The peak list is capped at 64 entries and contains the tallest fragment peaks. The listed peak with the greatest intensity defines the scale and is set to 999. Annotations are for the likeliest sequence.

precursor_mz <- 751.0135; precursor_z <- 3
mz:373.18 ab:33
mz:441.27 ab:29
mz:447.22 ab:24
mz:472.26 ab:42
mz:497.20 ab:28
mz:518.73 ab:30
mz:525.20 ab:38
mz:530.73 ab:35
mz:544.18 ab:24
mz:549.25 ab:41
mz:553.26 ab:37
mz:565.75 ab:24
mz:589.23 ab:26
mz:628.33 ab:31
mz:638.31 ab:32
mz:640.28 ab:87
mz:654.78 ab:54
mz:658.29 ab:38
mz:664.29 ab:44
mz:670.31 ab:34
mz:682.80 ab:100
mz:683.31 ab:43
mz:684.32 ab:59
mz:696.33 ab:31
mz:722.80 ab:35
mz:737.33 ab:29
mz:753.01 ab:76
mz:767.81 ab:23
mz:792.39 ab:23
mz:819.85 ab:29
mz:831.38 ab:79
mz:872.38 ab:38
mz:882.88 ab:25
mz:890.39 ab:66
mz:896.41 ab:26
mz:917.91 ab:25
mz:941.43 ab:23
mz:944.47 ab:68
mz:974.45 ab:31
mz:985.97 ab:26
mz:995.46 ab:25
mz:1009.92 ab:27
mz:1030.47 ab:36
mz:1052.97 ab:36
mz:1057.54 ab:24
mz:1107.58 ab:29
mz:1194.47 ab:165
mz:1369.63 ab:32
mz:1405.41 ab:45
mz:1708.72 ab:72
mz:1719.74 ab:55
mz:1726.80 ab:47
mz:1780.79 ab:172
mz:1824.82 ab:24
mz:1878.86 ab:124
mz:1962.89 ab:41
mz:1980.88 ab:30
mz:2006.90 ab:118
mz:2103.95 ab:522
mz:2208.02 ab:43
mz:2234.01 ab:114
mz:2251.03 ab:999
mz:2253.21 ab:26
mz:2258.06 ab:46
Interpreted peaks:
m/z 684.32: y5
m/z 831.38: y6
m/z 944.47: y7
m/z 1057.54: y8
m/z 682.80: y11^2
m/z 1708.72: y15
m/z 890.39: y16^2
m/z 1878.86: y17
m/z 2006.90: y18
m/z 2103.95: y19
m/z 373.18: b3
m/z 472.26: b4
m/z 1194.47: b12
m/z 1824.82: b17
m/z 2251.03: precursor
Proposed peptides:
* FPQVAATGDGPDIIFWAHDR + a calcium ion in place of two protons (+37.947 Da) (site open) [highly likely, 90%]
Protein's organism: Escherichia coli
Neutral mass: 2250.019 Da

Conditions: Taxonomy: Mus musculus. Experimental condition: material: sperm from caudal epididymis; time: 8 weeks old; multiplexed genotypes: Tmem232 knockout and wild type. Protein cleavage by trypsin. The measurements were made on timsTOF Pro. Fragments with a clear isotope pattern were recalculated as singly charged ions.